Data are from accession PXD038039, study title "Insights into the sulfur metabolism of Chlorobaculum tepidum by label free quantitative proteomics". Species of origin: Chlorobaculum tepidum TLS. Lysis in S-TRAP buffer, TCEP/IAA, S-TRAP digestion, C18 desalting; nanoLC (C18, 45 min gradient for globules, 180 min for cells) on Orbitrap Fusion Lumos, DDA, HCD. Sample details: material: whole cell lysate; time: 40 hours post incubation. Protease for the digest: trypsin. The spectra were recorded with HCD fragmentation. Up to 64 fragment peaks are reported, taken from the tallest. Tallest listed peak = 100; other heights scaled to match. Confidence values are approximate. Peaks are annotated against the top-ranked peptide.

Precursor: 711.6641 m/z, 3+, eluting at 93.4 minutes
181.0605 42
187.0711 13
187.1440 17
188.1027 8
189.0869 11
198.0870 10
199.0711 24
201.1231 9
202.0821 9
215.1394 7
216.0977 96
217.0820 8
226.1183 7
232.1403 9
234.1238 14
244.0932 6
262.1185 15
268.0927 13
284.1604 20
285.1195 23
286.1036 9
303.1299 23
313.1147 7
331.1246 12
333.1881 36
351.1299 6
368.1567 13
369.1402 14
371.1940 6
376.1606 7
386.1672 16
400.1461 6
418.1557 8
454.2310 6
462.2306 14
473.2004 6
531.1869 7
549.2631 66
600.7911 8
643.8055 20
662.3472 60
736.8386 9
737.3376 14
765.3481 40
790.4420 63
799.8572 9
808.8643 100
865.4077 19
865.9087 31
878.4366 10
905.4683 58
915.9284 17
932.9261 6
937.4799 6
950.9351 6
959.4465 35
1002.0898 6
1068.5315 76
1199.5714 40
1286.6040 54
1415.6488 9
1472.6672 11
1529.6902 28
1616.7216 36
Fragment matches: y2 232.1403 | y3 333.1881 | y4 462.2306 | y5 549.2631 | y6 662.3472 | y7 790.4420 | y8 905.4683 | y9 1068.5315 | y10 1199.5714 | y11 1286.6040 | y11++ 643.8055 | y12 1415.6488 | y13 1472.6672 | y13++ 736.8386 | y14 1529.6902 | y14++ 765.3481 | y15 1616.7216 | y15++ 808.8643 | y16++ 865.4077 | y17++ 915.9284 | y18++ 959.4465 | b2 216.0977 | b3 303.1299 | y15-H2O++ 799.8572 | y18-NH3++ 950.9351 | b2-H2O 198.0870 | b2-NH3 199.0711 | b3-H2O 285.1195 | b3-NH3 286.1036 | b4-H2O 386.1672 | a2 188.1027 | GE internal 187.0711 | TL-CO internal 187.1440 | ST internal 189.0869 | LS internal 201.1231 | SGG internal 202.0821 | TL internal 215.1394 | ES internal 217.0820 | GGE internal 244.0932 | SGGE internal 331.1246 | y13++ 13C 737.3376 | y16++ 13C 865.9087
Putative peptide: SQSTLSGGESMYDKLSETGR
How sure: 99%
Modified residues: none
Calculated mass: 2131.9692 Da
Precursor error: +0.6 ppm
Bond coverage: 17 of 19
From protein: site-specific DNA-methyltransferase (adenine-specific) (mod, Q8KDY6)
Organism: Chlorobaculum tepidum
Observed mass: 2131.970 Da
Order not shown by the fragments: S1-Q2, G19-R20